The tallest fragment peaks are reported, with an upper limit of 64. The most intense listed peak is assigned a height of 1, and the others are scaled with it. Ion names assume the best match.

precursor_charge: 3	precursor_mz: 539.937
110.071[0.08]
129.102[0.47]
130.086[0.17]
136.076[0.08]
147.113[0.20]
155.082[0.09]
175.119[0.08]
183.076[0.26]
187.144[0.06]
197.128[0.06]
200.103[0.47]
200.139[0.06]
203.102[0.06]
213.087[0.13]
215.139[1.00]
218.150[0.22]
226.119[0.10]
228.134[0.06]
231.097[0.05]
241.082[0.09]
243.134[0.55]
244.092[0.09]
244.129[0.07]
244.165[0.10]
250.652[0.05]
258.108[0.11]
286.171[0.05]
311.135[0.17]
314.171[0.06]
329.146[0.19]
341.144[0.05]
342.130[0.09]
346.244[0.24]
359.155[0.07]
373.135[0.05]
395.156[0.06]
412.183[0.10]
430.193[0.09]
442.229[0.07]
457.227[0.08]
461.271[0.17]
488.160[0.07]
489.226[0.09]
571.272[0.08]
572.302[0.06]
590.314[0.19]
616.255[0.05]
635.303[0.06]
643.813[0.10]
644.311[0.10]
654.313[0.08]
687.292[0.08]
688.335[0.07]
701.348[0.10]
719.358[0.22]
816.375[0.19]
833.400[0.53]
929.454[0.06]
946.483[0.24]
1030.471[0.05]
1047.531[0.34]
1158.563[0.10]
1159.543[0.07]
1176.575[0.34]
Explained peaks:
* 147.113 = y1 +K
* 218.150 = y2 +A
* 346.244 = y3 +K
* 461.271 = y4 +D
* 590.314 = y5 +E
* 719.358 = y6 +E
* 833.400 = y7 +N
* 946.483 = y8 +L
* 1047.531 = y9 +T
* 1176.575 = y10 +E
* 688.335 = y12++ +AQ
* 243.134 = b2 +LE
* 314.171 = b3 +A
* 442.229 = b4 +Q
* 571.272 = b5 +E
* 129.102 = y1-H2O
* 130.086 = y1-NH3
* 200.139 = y2-H2O
* 572.302 = y5-H2O
* 701.348 = y6-H2O
* 816.375 = y7-NH3
* 929.454 = y8-NH3
* 1158.563 = y10-H2O
* 1159.543 = y10-NH3
* 643.813 = y11-H2O++
* 644.311 = y11-NH3++
* 654.313 = b6-H2O
* 215.139 = a2
* 200.103 = AQ internal
* 203.102 = ET-CO internal
* 213.087 = ET-H2O internal
* 228.134 = LN internal
* 231.097 = ET internal
* 244.092 = NE internal
* 244.129 = DK internal
* 258.108 = QE internal
* 311.135 = EAQ-H2O internal
* 329.146 = EAQ internal
* 341.144 = QET-H2O internal
* 359.155 = QET internal
* 373.135 = NEE internal
* 430.193 = AQET internal
* 488.160 = NEED internal
Suggested sequence: LEAQETLNEEDKAK
Certainty: 0.99
Elemental formula: C67H112N18O28
Theoretical neutral mass: 1616.7893 Da
Matched intensity: 82%
From protein: Bromodomain adjacent to zinc finger domain protein 2A (BAZ2A, Q9UIF9)
Location: 696-709
Neutral mass: 1616.789 Da
Order not shown by the fragments: L1-E2

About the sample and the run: The sample was taken from Homo sapiens. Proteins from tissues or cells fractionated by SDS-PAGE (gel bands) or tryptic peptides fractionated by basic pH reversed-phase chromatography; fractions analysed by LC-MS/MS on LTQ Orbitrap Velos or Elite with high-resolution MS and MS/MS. The sample: clinical group: histologically normal; time: adult; material: testis; extract: basic reversed-phase peptide fractionation; method: basic reversed-phase fractionation, LTQ Orbitrap Elite; fraction: 10. The proteins had been digested by trypsin. The experiment used HCD for fragmentation.